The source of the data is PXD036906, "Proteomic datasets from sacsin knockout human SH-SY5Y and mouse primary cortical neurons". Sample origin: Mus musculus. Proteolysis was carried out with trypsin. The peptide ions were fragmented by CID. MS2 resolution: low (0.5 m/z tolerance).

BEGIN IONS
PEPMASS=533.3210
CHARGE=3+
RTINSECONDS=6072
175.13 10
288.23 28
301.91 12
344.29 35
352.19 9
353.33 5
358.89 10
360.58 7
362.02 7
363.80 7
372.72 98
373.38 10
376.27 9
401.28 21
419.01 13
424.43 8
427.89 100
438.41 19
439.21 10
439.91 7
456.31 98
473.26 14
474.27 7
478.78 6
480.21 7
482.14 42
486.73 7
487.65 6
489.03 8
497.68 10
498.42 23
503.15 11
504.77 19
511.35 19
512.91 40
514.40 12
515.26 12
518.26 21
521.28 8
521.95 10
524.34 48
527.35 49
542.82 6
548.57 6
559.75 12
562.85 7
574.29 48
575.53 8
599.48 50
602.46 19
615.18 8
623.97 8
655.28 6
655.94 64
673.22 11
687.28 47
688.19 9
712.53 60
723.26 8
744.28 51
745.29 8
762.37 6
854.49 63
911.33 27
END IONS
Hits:
  (tmt)-SSVALGPDQILLR: 99%
Modifications: a TMT 6/10/11-plex tag on the N-terminus | Formula: C68[13C]4H125N18[15N]O21 | Monoisotopic mass: 1596.9402 Da | Mass error: +0.6 ppm | Share of listed intensity explained: 65% | Bonds covered: 9 of 12 | Protein match: Phospholipid-transporting ATPase IB (Atp8a2, P98200) | Protein positions: 220-232 | Species: Mus musculus
Peak labels: 427.89 is y(7)^2, 456.31 is y(8)^2, 372.72 is b(6)^2, 655.94 is b(11)^2, 854.49 is y(7), 712.53 is b(12)^2, 744.28 is b(6), 599.48 is b(10)^2, 527.35 is precursor-H2O^3, 574.29 is b(4), 687.28 is b(5), 512.91 is y(9)^2, 288.23 is y(2), 911.33 is y(8), 401.28 is y(3), 514.40 is y(4), 503.15 is b(3), 175.13 is y(1), 376.27 is a(2), 688.19 is b(5)+i, 745.29 is b(6)+i, 363.80 is b(6)-H2O^2, 478.78 is b(8)^2, 548.57 is y(10)^2, 542.82 is b(9)^2